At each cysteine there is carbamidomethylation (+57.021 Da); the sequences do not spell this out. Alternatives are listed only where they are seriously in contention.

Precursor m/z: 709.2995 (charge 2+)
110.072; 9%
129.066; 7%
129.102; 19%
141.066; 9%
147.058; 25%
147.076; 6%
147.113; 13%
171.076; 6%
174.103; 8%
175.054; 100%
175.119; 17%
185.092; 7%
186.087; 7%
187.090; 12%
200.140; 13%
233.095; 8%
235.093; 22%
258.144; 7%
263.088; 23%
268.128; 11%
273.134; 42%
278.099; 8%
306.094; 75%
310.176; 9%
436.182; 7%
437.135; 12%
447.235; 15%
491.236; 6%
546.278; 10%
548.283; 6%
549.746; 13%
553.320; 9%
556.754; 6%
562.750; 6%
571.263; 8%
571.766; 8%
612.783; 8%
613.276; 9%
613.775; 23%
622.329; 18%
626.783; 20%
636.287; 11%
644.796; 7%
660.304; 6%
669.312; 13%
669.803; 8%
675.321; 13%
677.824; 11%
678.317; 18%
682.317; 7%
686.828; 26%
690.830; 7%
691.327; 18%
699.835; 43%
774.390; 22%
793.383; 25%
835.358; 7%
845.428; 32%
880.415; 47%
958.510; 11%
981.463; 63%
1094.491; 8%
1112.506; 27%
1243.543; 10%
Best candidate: (carb)-MMMTSGSTTHYK
Conf.: strong
Modified residues: carbamylation on the N-terminus; Monoisotopic mass: 1416.5836 Da; Precursor error: +0.6 ppm; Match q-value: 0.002; Observed mass: 1416.584 Da
Interpreted peaks: 147.113 -> y1, 310.176 -> y2, 447.235 -> y3, 548.283 -> y4, 793.383 -> y7, 880.415 -> y8, 981.463 -> y9, 491.236 -> y9++, 1112.506 -> y10, 556.754 -> y10++, 1243.543 -> y11, 175.054 -> b1, 306.094 -> b2, 437.135 -> b3, 129.102 -> y1-H2O, 1094.491 -> y10-H2O, 613.276 -> y11-H2O++, 147.058 -> a1, 278.099 -> a2, 233.095 -> internal-MT, 235.093 -> internal-MM-CO, 263.088 -> internal-MM, 110.072 -> imm. H

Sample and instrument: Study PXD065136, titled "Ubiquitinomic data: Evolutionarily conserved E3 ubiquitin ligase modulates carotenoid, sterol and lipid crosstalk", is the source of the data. The sample was obtained from Phaffia rhodozyma. Sample details: strain: CBS 6938; genotype: wild type; material: cells; time: 12 h culture; extract: K-ε-GG ubiquitin remnant peptide enrichment. The digesting enzyme was trypsin. Fragmentation: HCD; instrument: Q Exactive HF-X.